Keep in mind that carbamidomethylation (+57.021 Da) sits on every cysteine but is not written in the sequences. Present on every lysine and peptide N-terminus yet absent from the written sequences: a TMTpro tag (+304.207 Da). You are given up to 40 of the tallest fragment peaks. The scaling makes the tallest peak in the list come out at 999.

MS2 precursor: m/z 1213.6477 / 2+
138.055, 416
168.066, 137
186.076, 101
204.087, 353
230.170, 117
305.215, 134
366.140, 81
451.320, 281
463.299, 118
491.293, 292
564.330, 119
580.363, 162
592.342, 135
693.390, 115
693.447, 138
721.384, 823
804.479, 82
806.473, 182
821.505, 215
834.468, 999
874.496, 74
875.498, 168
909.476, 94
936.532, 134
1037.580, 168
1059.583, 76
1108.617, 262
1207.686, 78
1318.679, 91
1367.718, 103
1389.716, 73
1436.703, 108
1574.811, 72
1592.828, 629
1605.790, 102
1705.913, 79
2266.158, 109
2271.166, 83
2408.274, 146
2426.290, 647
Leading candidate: WTELPQCVATDQLEK, probability 99%
PTMs: only the fixed ones
Molecular formula: C95[13C]14H174N22[15N]4O33S
Mass error: +0.0 ppm
Share of listed intensity explained: 76%
Bond coverage: 13 of 14
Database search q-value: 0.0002
Organism: Rattus norvegicus
Precursor neutral mass: 2425.281 Da
Residues whose order the peaks leave open: P5-Q6
Explained peaks: y1 (451.32); y2 (580.36); y3 (693.45); y4 (821.51); y5 (936.53); y6 (1037.58); y7 (1108.62); y8 (1207.69); y9 (1367.72); y11 (1592.83); y12 (1705.91); b1 (491.29); b2 (592.34); b3 (721.38); b4 (834.47); b6 (1059.58); b8 (1318.68); b9 (1389.72); b11 (1605.79); y4-NH3 (804.48); y11-H2O (1574.81); y13-NH3^2 (909.48); a1 (463.30); a3 (693.39); a4 (806.47); prec (2426.29); tag ion (305.22)

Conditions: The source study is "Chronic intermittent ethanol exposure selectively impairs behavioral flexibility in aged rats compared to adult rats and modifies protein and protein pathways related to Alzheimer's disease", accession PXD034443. Origin (species): Rattus norvegicus. The sample: material: hippocampus; time: young adult (8 weeks old at start); tmt mix: ethanol gavage and water gavage rats; fraction: 1. Peptides were generated by digestion with trypsin. Data acquired on Q Exactive HF.